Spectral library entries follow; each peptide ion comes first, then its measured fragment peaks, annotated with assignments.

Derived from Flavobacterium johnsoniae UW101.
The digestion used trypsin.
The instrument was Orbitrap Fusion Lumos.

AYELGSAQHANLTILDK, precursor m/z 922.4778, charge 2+
m/z 147.112 int 0.245 label y1, m/z 187.143 int 0.070 label internal LT-CO, m/z 197.127 int 0.050 label internal LT-H2O, m/z 207.112 int 1.000 label a2, m/z 209.102 int 0.063 label internal HA
m/z 215.138 int 0.118 label internal LT, m/z 225.122 int 0.044 label internal EL-H2O, m/z 226.117 int 0.082, m/z 235.107 int 0.715 label b2, m/z 243.133 int 0.049 label internal EL
m/z 244.128 int 0.066 label y2-H2O, m/z 262.138 int 0.528 label y2, m/z 293.112 int 0.136 label internal YE, m/z 311.170 int 0.048, m/z 323.145 int 0.071 label internal HAN
m/z 337.160 int 0.047 label internal AQH, m/z 351.165 int 0.046, m/z 364.149 int 0.361 label b3, m/z 375.222 int 0.356 label y3, m/z 382.207 int 0.060
m/z 436.228 int 0.077 label internal HANL, m/z 453.218 int 0.048, m/z 481.213 int 0.054, m/z 488.306 int 0.127 label y4, m/z 519.266 int 0.091
m/z 537.278 int 0.051, m/z 552.250 int 0.061, m/z 589.353 int 0.117 label y5, m/z 630.295 int 0.046, m/z 632.346 int 0.055
m/z 635.328 int 0.042, m/z 665.334 int 0.063, m/z 666.292 int 0.102, m/z 702.435 int 0.058 label y6, m/z 718.359 int 0.052
m/z 740.904 int 0.053 label y14++, m/z 751.377 int 0.049, m/z 779.376 int 0.148, m/z 805.394 int 0.060, m/z 816.479 int 0.114 label y7
m/z 862.412 int 0.111, m/z 880.422 int 0.053, m/z 887.514 int 0.205 label y8, m/z 892.460 int 0.059, m/z 957.438 int 0.104 label b9
m/z 958.456 int 0.056, m/z 975.494 int 0.122, m/z 993.501 int 0.097, m/z 1000.480 int 0.046 label a10, m/z 1024.572 int 0.163 label y9
m/z 1028.471 int 0.084 label b10, m/z 1088.574 int 0.045, m/z 1104.538 int 0.081, m/z 1106.584 int 0.075, m/z 1136.611 int 0.050
m/z 1142.517 int 0.141 label b11, m/z 1223.659 int 0.086 label y11, m/z 1255.594 int 0.097 label b12, m/z 1311.700 int 0.068, m/z 1338.637 int 0.131 label b13-H2O
m/z 1356.646 int 0.046 label b13, m/z 1367.717 int 0.150 label y13, m/z 1452.711 int 0.046 label b14-NH3, m/z 1480.809 int 0.044 label y14
Chance of being right: 0.99

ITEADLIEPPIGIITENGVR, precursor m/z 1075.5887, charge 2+
m/z 175.118 int 0.030 label y1, m/z 183.112 int 0.017, m/z 197.127 int 0.043 label b2-H2O, m/z 200.138 int 0.046, m/z 215.138 int 0.035 label b2
m/z 227.174 int 0.021 label internal LI, m/z 229.117 int 0.019 label internal DL, m/z 231.096 int 0.045 label internal TE, m/z 243.133 int 0.017 label internal IE, m/z 298.102 int 0.027 label internal EAD-H2O
m/z 300.154 int 0.039 label internal ADL, m/z 302.134 int 0.031 label internal TEA, m/z 308.195 int 0.017 label internal PPI, m/z 316.113 int 0.039 label internal EAD, m/z 326.170 int 0.039 label b3-H2O
m/z 331.207 int 0.020 label y3, m/z 342.201 int 0.021 label internal DLI, m/z 344.180 int 0.022 label b3, m/z 383.191 int 0.028, m/z 399.150 int 0.043
m/z 401.201 int 0.020, m/z 411.187 int 0.018, m/z 413.238 int 0.025 label internal ADLI, m/z 417.160 int 0.082 label internal TEAD, m/z 429.196 int 0.033 label internal EADL
m/z 435.269 int 0.025, m/z 445.250 int 0.065 label y4, m/z 450.306 int 0.022, m/z 456.316 int 0.032, m/z 478.300 int 0.038 label internal PPIGI
m/z 484.237 int 0.021, m/z 485.223 int 0.022, m/z 494.222 int 0.028, m/z 496.274 int 0.017, m/z 502.249 int 0.032 label a5
m/z 512.233 int 0.097 label b5-H2O, m/z 530.243 int 0.119 label b5, m/z 550.295 int 0.020, m/z 591.385 int 0.018 label internal PPIGII, m/z 598.307 int 0.044
m/z 610.316 int 0.017, m/z 615.332 int 0.031 label a6, m/z 625.316 int 0.061 label b6-H2O, m/z 633.362 int 0.060 label y12++, m/z 643.327 int 0.061 label b6
m/z 675.339 int 0.048 label y6, m/z 709.385 int 0.022, m/z 754.361 int 0.017, m/z 788.423 int 0.050 label y7, m/z 958.526 int 0.100 label y9
m/z 1071.609 int 0.022 label y10, m/z 1091.604 int 0.023, m/z 1165.694 int 0.023, m/z 1168.661 int 0.081 label y11, m/z 1205.679 int 0.018
m/z 1221.690 int 0.026, m/z 1247.701 int 0.037 label y12-H2O, m/z 1248.692 int 0.092 label y12-NH3, m/z 1265.713 int 1.000 label y12, m/z 1354.622 int 0.020
m/z 1376.743 int 0.064 label y13-H2O, m/z 1394.755 int 0.235 label y13, m/z 1507.836 int 0.100 label y14, m/z 1620.923 int 0.024 label y15
Chance of being right: 0.90

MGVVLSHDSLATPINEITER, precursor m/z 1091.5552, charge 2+
m/z 175.118 int 0.568 label y1, m/z 178.220 int 0.307, m/z 189.068 int 0.311 label b2, m/z 225.098 int 0.144 label internal SH, m/z 228.132 int 0.216 label internal IN
m/z 235.251 int 0.133, m/z 253.092 int 0.273 label internal HD, m/z 288.137 int 0.710 label b3, m/z 309.104 int 0.148, m/z 329.180 int 0.172
m/z 356.721 int 0.162, m/z 359.211 int 0.211, m/z 377.145 int 0.196, m/z 417.179 int 0.156, m/z 427.154 int 0.198 label internal SHDS
m/z 490.227 int 0.392, m/z 490.287 int 0.465, m/z 533.798 int 0.189, m/z 535.306 int 0.154, m/z 540.236 int 0.245
m/z 573.262 int 0.217, m/z 603.367 int 0.228, m/z 617.009 int 0.160, m/z 652.557 int 0.153, m/z 686.346 int 0.401
m/z 688.296 int 0.160, m/z 694.372 int 0.347, m/z 698.292 int 0.155, m/z 704.359 int 0.192, m/z 731.776 int 0.165
m/z 908.416 int 0.216 label b9-H2O, m/z 954.489 int 0.219 label y8-NH3, m/z 971.510 int 1.000 label y8, m/z 1072.554 int 0.567 label y9, m/z 1083.038 int 0.188 label prec-NH3++
m/z 1110.553 int 0.207 label b11, m/z 1143.592 int 0.756 label y10, m/z 1256.679 int 0.237 label y11, m/z 1326.685 int 0.182 label y12-NH3, m/z 1343.705 int 0.851 label y12
m/z 1458.736 int 0.651 label y13, m/z 1595.798 int 0.313 label y14, m/z 1682.824 int 0.237 label y15, m/z 1683.835 int 0.325 label y15 isotope
Chance of being right: 0.99

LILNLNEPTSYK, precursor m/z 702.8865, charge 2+
m/z 124.885 int 0.019, m/z 126.740 int 0.021, m/z 127.086 int 0.019, m/z 129.101 int 0.134 label y1-H2O, m/z 130.085 int 0.047 label y1-NH3
m/z 136.075 int 0.045 label imm. Y, m/z 147.112 int 0.072 label y1, m/z 161.811 int 0.024, m/z 171.113 int 0.030, m/z 175.118 int 0.037
m/z 178.220 int 0.038, m/z 183.112 int 0.083, m/z 191.622 int 0.025, m/z 199.179 int 1.000 label a2, m/z 200.138 int 0.107 label internal LN-CO
m/z 204.133 int 0.029, m/z 211.107 int 0.061, m/z 213.085 int 0.032, m/z 219.079 int 0.038, m/z 227.174 int 0.605 label b2
m/z 228.133 int 0.310 label internal LN, m/z 244.092 int 0.057 label internal NE, m/z 267.242 int 0.032, m/z 268.128 int 0.029 label internal PTS-H2O, m/z 286.140 int 0.041 label internal PTS
m/z 296.196 int 0.054, m/z 310.175 int 0.072 label y2, m/z 321.336 int 0.028, m/z 340.258 int 0.066 label b3, m/z 341.217 int 0.144 label internal ILN
m/z 353.156 int 0.036, m/z 357.177 int 0.035 label internal LNE, m/z 369.211 int 0.034, m/z 397.206 int 0.141 label y3, m/z 403.195 int 0.040
m/z 409.279 int 0.087, m/z 421.204 int 0.046, m/z 431.191 int 0.039, m/z 449.202 int 0.044 label internal PTSY, m/z 452.248 int 0.036
m/z 454.300 int 0.060 label b4, m/z 471.217 int 0.049 label internal NLNE, m/z 498.251 int 0.042 label y4, m/z 516.758 int 0.032, m/z 577.294 int 0.099 label y5-H2O
m/z 595.305 int 0.836 label y5, m/z 706.336 int 0.136 label y6-H2O, m/z 724.347 int 0.119 label y6, m/z 764.359 int 0.037, m/z 774.383 int 0.054
m/z 820.376 int 0.028 label y7-H2O, m/z 821.362 int 0.054 label y7-NH3, m/z 836.293 int 0.039, m/z 838.386 int 0.376 label y7, m/z 921.314 int 0.033
m/z 951.470 int 0.318 label y8, m/z 1031.463 int 0.042, m/z 1048.486 int 0.070 label y9-NH3, m/z 1065.511 int 0.419 label y9, m/z 1076.476 int 0.051
m/z 1161.568 int 0.091 label y10-NH3, m/z 1178.593 int 0.428 label y10
Chance of being right: 0.99